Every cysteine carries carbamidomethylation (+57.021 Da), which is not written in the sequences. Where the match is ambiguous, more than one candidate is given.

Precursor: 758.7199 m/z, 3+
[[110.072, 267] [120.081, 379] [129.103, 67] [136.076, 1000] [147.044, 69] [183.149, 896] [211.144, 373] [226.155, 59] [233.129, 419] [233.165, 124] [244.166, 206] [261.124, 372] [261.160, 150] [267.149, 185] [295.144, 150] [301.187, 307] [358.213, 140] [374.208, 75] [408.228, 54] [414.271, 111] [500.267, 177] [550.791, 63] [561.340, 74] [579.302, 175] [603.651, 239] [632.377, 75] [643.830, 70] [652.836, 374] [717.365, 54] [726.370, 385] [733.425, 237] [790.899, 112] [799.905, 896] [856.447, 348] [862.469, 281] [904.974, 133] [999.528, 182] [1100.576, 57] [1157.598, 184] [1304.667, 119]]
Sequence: [+43.0058]-NKYQVFFFGTHETAFLGPK 98%
Elemental formula: C109H152N26O28
Mass error: +4.8 ppm
Share of listed intensity explained: 69%
Bond coverage: 13 of 18
Protein match: Hepatoma-derived growth factor (HDGF, P51858)
Protein positions: 43-61
Organism: Homo sapiens
Observed mass: 2273.138 Da
Residues the ladder does not order: N1-V5, P18-K19
Ion assignments:
y2	244.166
y3	301.187
y4	414.271
y5	561.340
y6	632.377
y7	733.425
y8	862.469
y9	999.528
y9^2+	500.267
y10	1100.576
y10^2+	550.791
y11	1157.598
y11^2+	579.302
y12	1304.667
y12^2+	652.836
y13^2+	726.370
y14^2+	799.905
y1-H2O	129.103
y2-H2O	226.155
y7-H2O^2+	358.213
y12-H2O^2+	643.830
y13-H2O^2+	717.365
y14-H2O^2+	790.899
int FL-CO	233.165
int FL	261.160
int FF-CO	267.149
int FF	295.144
immonium H	110.072
immonium F	120.081
immonium Y	136.076

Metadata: The sample was obtained from Homo sapiens. The sample: strain: HEK293; material: cells; method: SILAC labelling; fraction: 12. Method used for fragmentation: HCD.